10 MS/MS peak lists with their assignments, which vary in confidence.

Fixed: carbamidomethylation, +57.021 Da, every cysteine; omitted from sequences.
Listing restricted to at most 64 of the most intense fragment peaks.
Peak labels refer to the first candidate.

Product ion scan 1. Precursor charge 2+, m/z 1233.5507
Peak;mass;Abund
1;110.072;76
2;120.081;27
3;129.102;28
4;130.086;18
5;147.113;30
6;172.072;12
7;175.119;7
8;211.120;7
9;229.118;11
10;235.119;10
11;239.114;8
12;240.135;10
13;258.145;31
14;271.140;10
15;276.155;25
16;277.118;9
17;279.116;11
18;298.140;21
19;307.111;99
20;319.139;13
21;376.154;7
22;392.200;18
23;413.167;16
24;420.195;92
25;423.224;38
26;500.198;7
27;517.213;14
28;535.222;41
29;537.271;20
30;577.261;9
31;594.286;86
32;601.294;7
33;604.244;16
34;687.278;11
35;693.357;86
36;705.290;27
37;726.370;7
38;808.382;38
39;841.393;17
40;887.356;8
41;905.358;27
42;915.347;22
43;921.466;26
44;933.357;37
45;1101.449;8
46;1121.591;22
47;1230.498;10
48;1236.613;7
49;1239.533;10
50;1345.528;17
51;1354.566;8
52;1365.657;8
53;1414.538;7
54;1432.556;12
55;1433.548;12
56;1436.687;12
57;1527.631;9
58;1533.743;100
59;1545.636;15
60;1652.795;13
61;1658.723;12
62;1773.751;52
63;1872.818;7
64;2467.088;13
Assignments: 110.07 [immonium H] | 120.08 [immonium F] | 129.10 [y1-H2O] | 130.09 [y1-NH3] | 147.11 [y1] | 172.07 [internal-GN] | 211.12 [internal-TH-CO] | 229.12 [internal-ID] | 235.12 [internal-HP] | 239.11 [internal-TH] | 258.15 [y2-H2O] | 271.14 [internal-VGN] | 276.16 [y2] | 277.12 [internal-FE] | 279.12 [a2] | 298.14 [internal-PAE] | 307.11 [b2] | 319.14 [internal-GNF] | 392.20 [a3] | 413.17 [internal-PAED] | 420.20 [b3] | 423.22 [y3] | 500.20 [internal-PAEDS] | 517.21 [b4-H2O] | 535.22 [b4] | 537.27 [y4] | 577.26 [y5-NH3] | 594.29 [y5] | 693.36 [y6] | 808.38 [y7] | 915.35 [b7-H2O] | 921.47 [y8] | 933.36 [b7] | 1101.45 [b9] | 1121.59 [y10] | 1230.50 [b10] | 1236.61 [y11] | 1345.53 [b11] | 1365.66 [y12] | 1414.54 [b12-H2O] | 1432.56 [b12] | 1433.55 [b12 13C] | 1436.69 [y13] | 1527.63 [b13-H2O] | 1533.74 [y14] | 1545.64 [b13] | 1652.80 [y15-H2O] | 1658.72 [b14] | 1773.75 [b15] | 1872.82 [b16]
Possible identities:
- [+27.9949]-FMIDCTHPAEDSILDVGNFEK [more likely than not]

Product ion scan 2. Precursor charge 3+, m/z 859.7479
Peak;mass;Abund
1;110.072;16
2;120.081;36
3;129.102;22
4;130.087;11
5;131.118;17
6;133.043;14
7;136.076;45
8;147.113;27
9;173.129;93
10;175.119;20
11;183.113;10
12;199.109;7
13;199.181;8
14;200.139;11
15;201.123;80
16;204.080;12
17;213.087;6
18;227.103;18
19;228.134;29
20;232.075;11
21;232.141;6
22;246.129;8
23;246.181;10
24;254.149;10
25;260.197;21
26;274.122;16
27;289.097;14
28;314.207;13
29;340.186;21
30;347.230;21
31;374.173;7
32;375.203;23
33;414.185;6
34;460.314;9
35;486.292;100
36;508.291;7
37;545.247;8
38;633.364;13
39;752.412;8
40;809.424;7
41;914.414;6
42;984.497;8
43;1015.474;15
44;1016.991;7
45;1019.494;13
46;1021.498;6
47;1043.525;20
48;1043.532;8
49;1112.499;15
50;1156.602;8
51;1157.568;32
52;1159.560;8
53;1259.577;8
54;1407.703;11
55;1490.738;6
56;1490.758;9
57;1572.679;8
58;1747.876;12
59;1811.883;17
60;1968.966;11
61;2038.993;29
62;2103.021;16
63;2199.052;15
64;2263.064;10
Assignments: 110.07 [immonium H] | 129.10 [y1-H2O] | 130.09 [y1-NH3] | 133.04 [immonium C(cam)] | 136.08 [immonium Y] | 147.11 [y1] | 173.13 [a2] | 183.11 [b2-H2O] | 201.12 [b2] | 246.18 [y2] | 289.10 [internal-CAG] | 314.21 [b3] | 347.23 [y3] | 460.31 [y4] | 1157.57 [y10] | 1407.70 [y12] | 1490.74 [y13-CH4SO] | 1747.88 [y16-CH4SO] | 1811.88 [y16] | 2038.99 [y19-CH4SO] | 2103.02 [y19] | 2263.06 [y20]
Possible identities:
- SIICAGYSAVM[+15.9949]HIHCAAEEITVK selected as M+1 [highly likely]
Modified residues: oxidation on M11

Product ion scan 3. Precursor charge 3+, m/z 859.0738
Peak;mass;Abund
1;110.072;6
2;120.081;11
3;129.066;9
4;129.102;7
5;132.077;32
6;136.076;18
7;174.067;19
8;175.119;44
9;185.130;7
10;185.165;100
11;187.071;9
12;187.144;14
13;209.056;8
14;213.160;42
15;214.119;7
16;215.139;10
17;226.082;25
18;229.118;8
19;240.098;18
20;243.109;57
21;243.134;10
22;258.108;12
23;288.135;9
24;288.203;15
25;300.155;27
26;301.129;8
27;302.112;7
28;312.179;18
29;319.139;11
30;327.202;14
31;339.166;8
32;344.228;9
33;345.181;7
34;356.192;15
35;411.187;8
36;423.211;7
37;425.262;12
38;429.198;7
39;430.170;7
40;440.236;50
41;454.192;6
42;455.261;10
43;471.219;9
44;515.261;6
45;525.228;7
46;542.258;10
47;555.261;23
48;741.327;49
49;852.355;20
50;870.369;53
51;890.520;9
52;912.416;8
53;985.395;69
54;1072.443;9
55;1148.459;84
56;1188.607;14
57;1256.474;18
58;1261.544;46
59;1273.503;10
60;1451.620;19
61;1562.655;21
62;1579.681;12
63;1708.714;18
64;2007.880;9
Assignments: 110.07 [immonium H] | 136.08 [immonium Y] | 175.12 [y1] | 185.13 [internal-AL] | 185.17 [a2] | 187.07 [internal-DA] | 213.16 [b2] | 214.12 [internal-VN] | 215.14 [internal-LE-CO] | 229.12 [internal-LD] | 240.10 [internal-EQ-H2O] | 243.11 [internal-NQ] | 243.13 [internal-LE] | 258.11 [internal-EQ] | 300.16 [internal-LDA] | 312.18 [y2] | 319.14 [internal-QW[+3.9949]] | 327.20 [b3] | 356.19 [internal-NQL] | 423.21 [y3-NH3] | 429.20 [internal-DALE] | 440.24 [y3] | 455.26 [b4] | 471.22 [internal-NQLD] | 555.26 [y4] | 741.33 [y6] | 852.36 [y7-H2O] | 870.37 [y7] | 985.40 [y8] | 1148.46 [y9] | 1261.54 [y10] | 1451.62 [y11] | 1562.66 [y12-NH3] | 1579.68 [y12] | 1708.71 [y13] | 2007.88 [y16]
Possible identities:
- LVNQLDALEQW[+3.9949]LYDEGEDQHR [highly likely]
Modified residues: oxidation to kynurenine on W11

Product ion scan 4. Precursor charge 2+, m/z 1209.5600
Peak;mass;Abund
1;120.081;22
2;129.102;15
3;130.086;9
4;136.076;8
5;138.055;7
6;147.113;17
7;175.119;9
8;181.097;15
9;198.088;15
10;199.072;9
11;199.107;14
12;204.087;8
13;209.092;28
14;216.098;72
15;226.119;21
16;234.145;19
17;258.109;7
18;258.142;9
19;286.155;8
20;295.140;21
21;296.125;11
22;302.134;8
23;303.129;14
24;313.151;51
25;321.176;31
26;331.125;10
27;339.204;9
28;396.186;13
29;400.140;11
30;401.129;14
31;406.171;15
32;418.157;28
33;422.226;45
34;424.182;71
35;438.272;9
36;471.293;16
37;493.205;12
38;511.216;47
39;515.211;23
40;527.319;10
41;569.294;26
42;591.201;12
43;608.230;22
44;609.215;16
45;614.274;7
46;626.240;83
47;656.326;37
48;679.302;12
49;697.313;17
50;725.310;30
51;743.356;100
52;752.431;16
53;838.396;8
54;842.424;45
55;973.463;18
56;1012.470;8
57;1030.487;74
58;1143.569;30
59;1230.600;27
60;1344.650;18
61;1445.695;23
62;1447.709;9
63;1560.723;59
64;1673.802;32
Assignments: 120.08 [immonium F] | 129.10 [y1-H2O] | 130.09 [y1-NH3] | 147.11 [y1] | 198.09 [internal-SQ-H2O] | 199.11 [a2] | 209.09 [b2-H2O] | 216.10 [internal-SQ] | 234.15 [y2] | 295.14 [internal-PSQ-H2O] | 296.13 [b3-H2O] | 302.13 [internal-SDV] | 303.13 [internal-SQS] | 313.15 [internal-PSQ] | 321.18 [y3] | 331.13 [internal-QSD] | 418.16 [internal-SQSD] | 422.23 [y4] | 424.18 [b4-H2O] | 511.22 [b5-H2O] | 515.21 [internal-PSQSD] | 569.29 [y5] | 614.27 [internal-PSQSDV] | 626.24 [b6-H2O] | 656.33 [y6] | 725.31 [b7-H2O] | 743.36 [y7] | 838.40 [b8-H2O] | 842.42 [y8] | 973.46 [y9] | 1012.47 [y10-H2O] | 1030.49 [y10] | 1143.57 [y11] | 1230.60 [y12] | 1344.65 [y13] | 1445.70 [y14] | 1560.72 [y15] | 1673.80 [y16]
Possible identities:
- EPSQSDVIDTNSLGMVSSFTSSK selected as M+2 [almost certain]
Modified residues: none

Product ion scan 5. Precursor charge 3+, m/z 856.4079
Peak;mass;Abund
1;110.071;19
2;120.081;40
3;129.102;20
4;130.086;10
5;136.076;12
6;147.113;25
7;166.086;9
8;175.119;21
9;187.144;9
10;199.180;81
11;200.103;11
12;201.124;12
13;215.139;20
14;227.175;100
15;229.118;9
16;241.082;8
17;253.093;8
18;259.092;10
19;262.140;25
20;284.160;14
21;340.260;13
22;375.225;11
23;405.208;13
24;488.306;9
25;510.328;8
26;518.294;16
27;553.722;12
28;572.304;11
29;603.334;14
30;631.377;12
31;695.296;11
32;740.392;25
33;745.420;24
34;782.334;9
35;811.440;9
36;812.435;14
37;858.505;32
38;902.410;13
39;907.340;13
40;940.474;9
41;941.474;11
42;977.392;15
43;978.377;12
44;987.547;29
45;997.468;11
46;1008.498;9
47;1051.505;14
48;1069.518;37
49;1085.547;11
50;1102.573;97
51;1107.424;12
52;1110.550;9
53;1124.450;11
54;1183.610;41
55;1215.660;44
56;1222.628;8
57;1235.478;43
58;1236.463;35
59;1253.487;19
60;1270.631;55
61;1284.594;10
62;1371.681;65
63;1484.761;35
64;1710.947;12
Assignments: 110.07 [immonium H] | 175.12 [y1] | 405.21 [y3] | 518.29 [y4] | 553.72 [b10-H2O++] | 631.38 [y5] | 745.42 [y6] | 858.51 [y7] | 907.34 [b8-NH3] | 977.39 [b9-H2O] | 978.38 [b9-NH3] | 987.55 [y8] | 1085.55 [y9-NH3] | 1102.57 [y9] | 1107.42 [b10-NH3] | 1124.45 [b10] | 1215.66 [y10] | 1235.48 [b11-H2O] | 1236.46 [b11-NH3] | 1253.49 [b11]
Possible identities:
- QGEEVDHEAEEVLN[+0.9840]ELNLLTER [almost certain]
Modified residues: deamidation on N14

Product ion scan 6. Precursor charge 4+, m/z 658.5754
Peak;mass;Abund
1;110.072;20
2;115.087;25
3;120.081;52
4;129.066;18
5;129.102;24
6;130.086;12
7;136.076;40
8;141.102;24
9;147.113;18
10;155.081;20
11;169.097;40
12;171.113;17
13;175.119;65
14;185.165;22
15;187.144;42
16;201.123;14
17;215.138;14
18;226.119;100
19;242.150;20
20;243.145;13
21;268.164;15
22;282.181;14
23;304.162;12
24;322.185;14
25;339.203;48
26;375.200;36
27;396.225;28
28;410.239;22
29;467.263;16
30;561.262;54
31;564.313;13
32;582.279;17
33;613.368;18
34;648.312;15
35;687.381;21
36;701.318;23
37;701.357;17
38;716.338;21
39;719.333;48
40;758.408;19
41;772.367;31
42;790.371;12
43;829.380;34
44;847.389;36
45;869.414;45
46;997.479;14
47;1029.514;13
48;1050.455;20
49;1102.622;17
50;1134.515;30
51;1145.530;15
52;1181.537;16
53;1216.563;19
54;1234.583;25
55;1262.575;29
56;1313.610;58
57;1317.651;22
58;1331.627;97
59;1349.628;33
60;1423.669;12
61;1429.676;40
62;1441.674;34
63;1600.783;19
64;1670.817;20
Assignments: 120.08 [immonium F] | 129.07 [b2] | 175.12 [y1] | 226.12 [b3] | 242.15 [internal-ALG] | 268.16 [internal-PGL] | 282.18 [internal-PAL] | 304.16 [y2] | 339.20 [internal-PQL] | 375.20 [y3] | 396.23 [internal-PGLQ] | 410.24 [internal-APQL] | 467.26 [b5] | 561.26 [y5] | 564.31 [internal-PGLQPA] | 701.32 [y7-H2O] | 719.33 [y7] | 772.37 [y8-H2O] | 790.37 [y8] | 829.38 [y9-H2O] | 847.39 [y9] | 1134.52 [b11] | 1234.58 [a12] | 1262.58 [b12] | 1600.78 [b16]
Possible identities:
- GAPQLFNDPGLQPALGALGAGTGEAER with an aluminium ion in place of three protons (+23.958 Da) (unlocalised) [highly likely]

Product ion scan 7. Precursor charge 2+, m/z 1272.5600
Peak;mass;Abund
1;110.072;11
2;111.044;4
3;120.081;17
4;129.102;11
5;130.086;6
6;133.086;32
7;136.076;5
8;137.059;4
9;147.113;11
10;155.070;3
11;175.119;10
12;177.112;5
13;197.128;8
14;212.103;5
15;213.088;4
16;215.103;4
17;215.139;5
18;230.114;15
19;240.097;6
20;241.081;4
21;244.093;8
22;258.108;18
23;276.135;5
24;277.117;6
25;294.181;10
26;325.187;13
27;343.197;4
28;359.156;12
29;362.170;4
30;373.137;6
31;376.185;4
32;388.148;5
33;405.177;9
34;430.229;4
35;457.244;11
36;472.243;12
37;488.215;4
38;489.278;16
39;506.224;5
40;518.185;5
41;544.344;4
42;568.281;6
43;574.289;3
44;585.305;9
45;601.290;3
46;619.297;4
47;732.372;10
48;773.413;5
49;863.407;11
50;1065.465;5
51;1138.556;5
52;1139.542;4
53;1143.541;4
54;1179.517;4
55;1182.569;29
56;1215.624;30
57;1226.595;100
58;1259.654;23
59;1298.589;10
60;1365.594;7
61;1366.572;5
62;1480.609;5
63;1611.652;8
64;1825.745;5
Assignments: 120.08 [immonium F] | 129.10 [y1-H2O] | 130.09 [y1-NH3] | 136.08 [immonium Y] | 147.11 [y1] | 197.13 [b2-H2O] | 215.14 [b2] | 294.18 [y2] | 325.19 [b3-H2O] | 343.20 [b3] | 359.16 [internal-TQE] | 362.17 [internal-FVD] | 376.19 [internal-EFV] | 388.15 [internal-GENS] | 405.18 [internal-QEF] | 457.24 [y3] | 472.24 [b4] | 506.22 [internal-TQEF] | 568.28 [y4-NH3] | 585.31 [y4] | 601.29 [b5-H2O] | 732.37 [y5] | 863.41 [y6] | 1065.47 [y8] | 1179.52 [y9] | 1365.59 [y11] | 1480.61 [y12] | 1611.65 [y13] | 1825.75 [y15]
Possible identities:
- LTQEFVDVMDGENSDMFQYFK selected as M+1 [almost certain]
Modified residues: none

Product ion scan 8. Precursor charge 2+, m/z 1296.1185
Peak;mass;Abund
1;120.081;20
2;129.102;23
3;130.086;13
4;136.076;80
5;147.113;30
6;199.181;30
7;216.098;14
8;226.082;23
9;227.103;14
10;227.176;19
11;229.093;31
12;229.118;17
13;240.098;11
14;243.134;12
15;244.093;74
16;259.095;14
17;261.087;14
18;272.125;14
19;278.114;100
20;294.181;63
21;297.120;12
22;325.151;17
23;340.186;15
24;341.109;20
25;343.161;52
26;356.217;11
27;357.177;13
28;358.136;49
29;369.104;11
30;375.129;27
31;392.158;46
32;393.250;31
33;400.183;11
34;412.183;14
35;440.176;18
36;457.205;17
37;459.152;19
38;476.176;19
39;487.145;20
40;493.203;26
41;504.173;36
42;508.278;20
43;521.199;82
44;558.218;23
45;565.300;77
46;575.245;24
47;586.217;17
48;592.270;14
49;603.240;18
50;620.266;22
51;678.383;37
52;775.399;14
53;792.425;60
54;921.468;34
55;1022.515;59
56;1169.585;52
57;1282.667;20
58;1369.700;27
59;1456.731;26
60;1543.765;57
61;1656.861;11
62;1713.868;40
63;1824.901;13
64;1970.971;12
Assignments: 120.08 [immonium F] | 129.10 [y1-H2O] | 130.09 [y1-NH3] | 136.08 [immonium Y] | 147.11 [y1] | 216.10 [internal-NE-CO] | 226.08 [internal-NE-H2O] | 229.09 [internal-NN] | 229.12 [internal-EV] | 244.09 [internal-NE] | 261.09 [b2-NH3] | 272.13 [internal-GDV] | 278.11 [b2] | 294.18 [y2] | 325.15 [internal-NEV-H2O] | 343.16 [internal-NEV] | 357.18 [internal-VEQ] | 358.14 [internal-NNE] | 375.13 [b3-NH3] | 392.16 [b3] | 393.25 [y3] | 400.18 [internal-NLGD] | 457.21 [internal-NNEV] | 493.20 [a4] | 504.17 [b4-NH3] | 508.28 [y4] | 521.20 [b4] | 565.30 [y5] | 592.27 [a5] | 603.24 [b5-NH3] | 620.27 [b5] | 678.38 [y6] | 775.40 [y7-NH3] | 792.43 [y7] | 921.47 [y8] | 1022.52 [y9] | 1169.59 [y10] | 1282.67 [y11] | 1369.70 [y12] | 1456.73 [y13] | 1543.77 [y14] | 1656.86 [y15] | 1713.87 [y16] | 1824.90 [y17-NH3] | 1970.97 [y18]
Possible identities:
- YNNEVEQGLSSSLFTENLGDVFK selected as M+1 [almost certain]
Modified residues: none

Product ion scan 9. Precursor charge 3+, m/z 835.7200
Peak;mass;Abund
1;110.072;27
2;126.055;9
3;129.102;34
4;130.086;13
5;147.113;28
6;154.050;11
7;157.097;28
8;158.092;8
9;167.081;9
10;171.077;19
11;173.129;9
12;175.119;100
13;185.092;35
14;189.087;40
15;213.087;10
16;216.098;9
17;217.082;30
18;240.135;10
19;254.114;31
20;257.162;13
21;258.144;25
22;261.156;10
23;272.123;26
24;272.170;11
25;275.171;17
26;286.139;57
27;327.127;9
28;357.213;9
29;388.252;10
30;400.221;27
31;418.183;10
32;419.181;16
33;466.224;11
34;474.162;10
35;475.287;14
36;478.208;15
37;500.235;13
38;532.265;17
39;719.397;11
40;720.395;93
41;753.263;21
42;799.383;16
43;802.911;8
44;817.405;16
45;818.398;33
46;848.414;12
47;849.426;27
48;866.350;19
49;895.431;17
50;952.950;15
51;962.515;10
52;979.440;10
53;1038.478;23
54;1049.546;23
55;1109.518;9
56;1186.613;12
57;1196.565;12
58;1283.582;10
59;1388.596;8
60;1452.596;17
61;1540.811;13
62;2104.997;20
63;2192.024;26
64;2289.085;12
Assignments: 110.07 [immonium H] | 129.10 [y1-H2O] | 130.09 [y1-NH3] | 147.11 [y1] | 189.09 [a2] | 217.08 [b2] | 254.11 [internal-PSS-H2O] | 257.16 [y2-H2O] | 258.14 [y2-NH3] | 272.12 [internal-PSS] | 275.17 [y2] | 286.14 [a3] | 388.25 [y3] | 475.29 [y4] | 500.24 [internal-PSSID] | 849.43 [y8] | 895.43 [y17++] | 952.95 [y18++] | 962.52 [y9] | 1049.55 [y10] | 1186.61 [y11] | 2105.00 [y20] | 2192.02 [y21] | 2289.09 [y22]
Possible identities:
- SEPSSIDSSTEAQHSISTGESIQK [highly likely]
Modified residues: none

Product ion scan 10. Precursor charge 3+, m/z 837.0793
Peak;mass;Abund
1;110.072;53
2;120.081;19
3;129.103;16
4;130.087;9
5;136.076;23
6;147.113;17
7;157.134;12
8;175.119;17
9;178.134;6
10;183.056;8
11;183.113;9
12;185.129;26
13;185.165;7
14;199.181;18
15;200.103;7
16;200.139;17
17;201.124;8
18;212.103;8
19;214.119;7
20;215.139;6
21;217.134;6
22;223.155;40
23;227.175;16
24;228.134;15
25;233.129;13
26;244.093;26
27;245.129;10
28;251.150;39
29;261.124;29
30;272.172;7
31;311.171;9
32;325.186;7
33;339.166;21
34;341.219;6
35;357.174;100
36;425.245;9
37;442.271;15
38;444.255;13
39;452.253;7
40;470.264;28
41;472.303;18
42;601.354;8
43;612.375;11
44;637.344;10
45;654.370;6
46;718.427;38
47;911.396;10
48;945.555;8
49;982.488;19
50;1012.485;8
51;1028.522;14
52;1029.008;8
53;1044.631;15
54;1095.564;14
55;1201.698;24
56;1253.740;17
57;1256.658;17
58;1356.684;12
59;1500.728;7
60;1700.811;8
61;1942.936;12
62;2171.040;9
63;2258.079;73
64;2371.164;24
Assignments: 110.07 [immonium H] | 175.12 [y1] | 223.16 [a2] | 251.15 [b2] | 272.17 [y2] | 637.34 [y5-NH3] | 654.37 [y5] | 1028.52 [y18++] | 1256.66 [y11] | 1500.73 [y13] | 1700.81 [y15] | 1942.94 [y17] | 2171.04 [y19] | 2258.08 [y20] | 2371.16 [y21]
Possible identities:
- HLSDLLEAEEDEVSSSLPERPR selected as M+1 [almost certain]
Modified residues: none

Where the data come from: Species in the dataset: Spodoptera frugiperda and Trichoplusia ni. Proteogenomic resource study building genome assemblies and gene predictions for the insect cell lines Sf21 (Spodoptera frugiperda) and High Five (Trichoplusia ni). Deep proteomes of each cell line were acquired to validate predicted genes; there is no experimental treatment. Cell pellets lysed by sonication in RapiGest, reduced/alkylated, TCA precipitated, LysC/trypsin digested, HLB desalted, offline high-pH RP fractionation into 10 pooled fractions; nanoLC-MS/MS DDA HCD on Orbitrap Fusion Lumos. The digest was prepared with trypsin. These are deconvoluted peaks, so an ion of higher charge, the precursor included, can appear at its 1+ m/z.